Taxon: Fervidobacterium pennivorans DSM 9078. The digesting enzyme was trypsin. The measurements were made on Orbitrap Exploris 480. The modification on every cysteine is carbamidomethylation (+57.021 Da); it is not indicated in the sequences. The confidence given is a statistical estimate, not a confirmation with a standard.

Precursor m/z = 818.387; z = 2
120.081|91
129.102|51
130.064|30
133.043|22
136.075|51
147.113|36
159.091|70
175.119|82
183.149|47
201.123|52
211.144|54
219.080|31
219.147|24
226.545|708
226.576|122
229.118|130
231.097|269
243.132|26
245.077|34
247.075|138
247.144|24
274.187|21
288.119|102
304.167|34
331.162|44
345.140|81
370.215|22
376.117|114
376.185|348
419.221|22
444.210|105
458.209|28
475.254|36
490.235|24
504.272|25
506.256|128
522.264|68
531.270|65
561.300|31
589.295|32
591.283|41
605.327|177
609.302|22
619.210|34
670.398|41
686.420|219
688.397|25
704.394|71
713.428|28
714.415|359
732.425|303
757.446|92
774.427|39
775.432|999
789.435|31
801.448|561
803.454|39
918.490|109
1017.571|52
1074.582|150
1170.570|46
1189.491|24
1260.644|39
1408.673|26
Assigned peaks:
- y1, 147.113
- y4, 419.221
- y5, 506.256
- y6, 605.327
- y7, 704.394
- y8, 803.454
- y9, 918.490
- y10, 1017.571
- y11, 1074.582
- y12, 1260.644
- b2, 247.075
- b3, 376.117
- b5, 619.210
- y1-H2O, 129.102
- a2, 219.080
- Imm-W, 159.091
Possible sequences:
- MDEWGVDVVVSGSQK (prob. 0.99)
Mods: none
Chemical formula: C70H110N18O25S
Bonds covered: 11 of 14
Order not fixed by the main ion series: M1-D2, G12-Q14